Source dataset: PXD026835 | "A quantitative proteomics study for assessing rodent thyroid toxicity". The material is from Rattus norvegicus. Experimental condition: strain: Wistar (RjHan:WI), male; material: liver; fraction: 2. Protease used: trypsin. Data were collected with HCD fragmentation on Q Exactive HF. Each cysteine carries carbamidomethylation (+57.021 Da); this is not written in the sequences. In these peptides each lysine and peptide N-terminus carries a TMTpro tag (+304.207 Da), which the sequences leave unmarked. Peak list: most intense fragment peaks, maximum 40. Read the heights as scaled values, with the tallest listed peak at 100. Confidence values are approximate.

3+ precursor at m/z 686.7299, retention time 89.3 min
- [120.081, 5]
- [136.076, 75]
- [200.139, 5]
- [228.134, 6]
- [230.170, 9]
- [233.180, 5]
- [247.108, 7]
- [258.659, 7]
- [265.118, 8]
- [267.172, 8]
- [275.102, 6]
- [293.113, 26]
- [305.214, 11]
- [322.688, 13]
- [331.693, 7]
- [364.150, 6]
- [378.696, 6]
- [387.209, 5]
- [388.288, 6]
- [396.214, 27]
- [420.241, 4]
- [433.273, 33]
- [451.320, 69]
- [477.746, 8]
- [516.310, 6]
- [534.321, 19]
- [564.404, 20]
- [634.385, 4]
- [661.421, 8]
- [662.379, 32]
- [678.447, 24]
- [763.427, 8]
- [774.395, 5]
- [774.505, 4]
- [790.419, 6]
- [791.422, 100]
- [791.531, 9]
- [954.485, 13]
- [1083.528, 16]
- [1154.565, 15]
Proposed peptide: QTQEYEALLNIK
Confidence in the match: near certain
Alternative assignments: none
Modifications: only the fixed ones
Elemental formula: C80[13C]14H154N18[15N]4O28
Precursor error: +1.2 ppm
Matched intensity: 81%
Bond coverage: 11 of 11
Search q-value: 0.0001
Protein match: Keratin, type I cytoskeletal 18 (Krt18, Q5BJY9)
Protein's organism: Rattus norvegicus
Order not shown by the fragments: none
Assignments:
- [120.081, 5] <unassigned>
- [136.076, 75] <immonium Y>
- [200.139, 5] <int. LN-28>
- [228.134, 6] <int. LN>
- [230.170, 9] <unassigned>
- [233.180, 5] <unassigned>
- [247.108, 7] <unassigned>
- [258.659, 7] <unassigned>
- [265.118, 8] <int. EY-28>
- [267.172, 8] <unassigned>
- [275.102, 6] <int. EY-18>
- [293.113, 26] <int. EY>
- [305.214, 11] <whole tag>
- [322.688, 13] <unassigned>
- [331.693, 7] <unassigned>
- [364.150, 6] <int. YEA>
- [378.696, 6] <unassigned>
- [387.209, 5] <unassigned>
- [388.288, 6] <unassigned>
- [396.214, 27] <unassigned>
- [420.241, 4] <unassigned>
- [433.273, 33] <b1>
- [451.320, 69] <y1>
- [477.746, 8] <unassigned>
- [516.310, 6] <b2-18>
- [534.321, 19] <b2>
- [564.404, 20] <y2>
- [634.385, 4] <y8^2>
- [661.421, 8] <y3-17>
- [662.379, 32] <b3>
- [678.447, 24] <y3>
- [763.427, 8] <a4>
- [774.395, 5] <b4-17>
- [774.505, 4] <y4-17>
- [790.419, 6] <unassigned>
- [791.422, 100] <b4>
- [791.531, 9] <y4>
- [954.485, 13] <b5>
- [1083.528, 16] <b6>
- [1154.565, 15] <b7>